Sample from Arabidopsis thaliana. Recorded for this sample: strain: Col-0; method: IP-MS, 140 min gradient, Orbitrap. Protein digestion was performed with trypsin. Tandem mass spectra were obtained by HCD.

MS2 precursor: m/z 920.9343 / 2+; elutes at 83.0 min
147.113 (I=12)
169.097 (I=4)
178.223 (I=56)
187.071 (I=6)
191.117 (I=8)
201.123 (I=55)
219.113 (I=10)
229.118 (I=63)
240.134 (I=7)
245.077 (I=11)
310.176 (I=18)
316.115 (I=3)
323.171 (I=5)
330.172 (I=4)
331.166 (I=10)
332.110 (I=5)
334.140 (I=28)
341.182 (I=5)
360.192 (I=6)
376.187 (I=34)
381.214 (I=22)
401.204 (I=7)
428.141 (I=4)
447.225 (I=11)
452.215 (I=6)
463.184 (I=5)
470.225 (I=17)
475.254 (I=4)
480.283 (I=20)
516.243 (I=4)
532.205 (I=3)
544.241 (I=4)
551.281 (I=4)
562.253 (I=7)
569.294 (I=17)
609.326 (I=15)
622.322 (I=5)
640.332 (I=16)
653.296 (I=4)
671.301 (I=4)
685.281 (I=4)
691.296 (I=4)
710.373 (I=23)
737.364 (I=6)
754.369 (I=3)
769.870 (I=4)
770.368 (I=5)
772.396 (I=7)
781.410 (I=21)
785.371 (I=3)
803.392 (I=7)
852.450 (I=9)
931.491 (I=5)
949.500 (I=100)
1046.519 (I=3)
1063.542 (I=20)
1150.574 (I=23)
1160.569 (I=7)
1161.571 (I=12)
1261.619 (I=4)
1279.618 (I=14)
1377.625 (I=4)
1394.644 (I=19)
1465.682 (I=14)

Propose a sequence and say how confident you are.
DLFADESNPAATEVAYK (confidence 99%)

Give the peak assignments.
147.113 [y1]; 169.097 [int. PA]; 187.071 [int. AD]; 191.117 [int. FA-CO]; 201.123 [a2]; 219.113 [int. FA]; 229.118 [b2]; 240.134 [int. PAA]; 245.077 [int. DE]; 310.176 [y2]; 316.115 [int. ADE]; 332.110 [int. DES]; 334.140 [int. FAD]; 341.182 [int. PAAT]; 376.187 [b3]; 381.214 [y3]; 401.204 [int. ATEV]; 447.225 [b4]; 463.184 [int. FADE]; 470.225 [int. PAATE]; 475.254 [y9^2+]; 480.283 [y4]; 544.241 [b5-H2O]; 562.253 [b5]; 569.294 [int. PAATEV]; 609.326 [y5]; 691.296 [b6]; 710.373 [y6]; 781.410 [y7]; 852.450 [y8]; 931.491 [y9-H2O]; 949.500 [y9]; 1046.519 [y10-NH3]; 1063.542 [y10]; 1150.574 [y11]; 1261.619 [y12-H2O]; 1279.618 [y12]; 1377.625 [y13-NH3]; 1394.644 [y13]; 1465.682 [y14]

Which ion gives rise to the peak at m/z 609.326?
That's y5 at m/z 609.326, in other words the last 5 residues (EVAYK), charge 1+.

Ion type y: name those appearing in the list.
y1, y2, y3, y4, y5, y6, y7, y8, y9, y10, y11, y12, y13 and y14.

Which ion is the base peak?
For m/z 949.500, the assignment is y9: the last 9 residues (PAATEVAYK), charge 1+.